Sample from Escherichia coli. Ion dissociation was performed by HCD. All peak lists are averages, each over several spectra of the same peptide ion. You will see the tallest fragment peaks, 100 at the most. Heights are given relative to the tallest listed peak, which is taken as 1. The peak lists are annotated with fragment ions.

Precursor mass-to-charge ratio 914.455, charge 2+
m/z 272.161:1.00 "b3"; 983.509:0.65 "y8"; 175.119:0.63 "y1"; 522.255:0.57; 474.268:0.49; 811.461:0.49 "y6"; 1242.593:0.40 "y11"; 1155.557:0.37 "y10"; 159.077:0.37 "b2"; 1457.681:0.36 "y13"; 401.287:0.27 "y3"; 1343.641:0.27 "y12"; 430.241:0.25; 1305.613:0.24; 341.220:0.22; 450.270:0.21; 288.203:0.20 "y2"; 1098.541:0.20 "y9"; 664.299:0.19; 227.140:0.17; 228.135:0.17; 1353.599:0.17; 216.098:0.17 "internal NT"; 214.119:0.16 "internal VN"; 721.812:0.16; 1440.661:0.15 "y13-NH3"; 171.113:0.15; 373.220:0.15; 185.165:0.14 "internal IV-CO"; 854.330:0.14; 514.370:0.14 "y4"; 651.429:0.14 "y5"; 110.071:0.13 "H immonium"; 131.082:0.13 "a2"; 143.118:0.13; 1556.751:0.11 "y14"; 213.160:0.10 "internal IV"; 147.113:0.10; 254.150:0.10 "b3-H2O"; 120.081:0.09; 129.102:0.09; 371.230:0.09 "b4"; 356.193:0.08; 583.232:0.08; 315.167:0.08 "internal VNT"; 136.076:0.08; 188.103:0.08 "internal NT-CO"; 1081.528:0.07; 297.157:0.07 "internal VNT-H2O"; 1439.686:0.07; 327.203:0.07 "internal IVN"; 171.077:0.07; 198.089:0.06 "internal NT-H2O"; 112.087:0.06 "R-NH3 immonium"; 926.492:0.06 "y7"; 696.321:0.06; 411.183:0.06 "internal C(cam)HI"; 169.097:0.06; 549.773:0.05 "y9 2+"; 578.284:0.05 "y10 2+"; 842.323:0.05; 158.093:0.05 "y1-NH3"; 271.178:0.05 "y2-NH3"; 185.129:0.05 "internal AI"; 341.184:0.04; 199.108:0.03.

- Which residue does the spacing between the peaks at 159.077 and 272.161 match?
  The two peaks differ by 113.084; this matches leucine or isoleucine (L/I), residue mass 113.084.

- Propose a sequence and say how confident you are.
  SAIVNTSGN(deam)GDC(cam)HIILR (0.99)

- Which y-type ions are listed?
  y1, y2, y3, y4, y5, y6, y7, y8, y9, y10, y11, y12, y13 and y14.

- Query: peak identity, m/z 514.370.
  m/z 514.370 is due to y4, that is, the last 4 residues (IILR), charge 1+.

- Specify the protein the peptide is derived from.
  Phospho-2-dehydro-3-deoxyheptonate aldolase, Phe-sensitive (aroG, P0AB91), residues 218 to 234.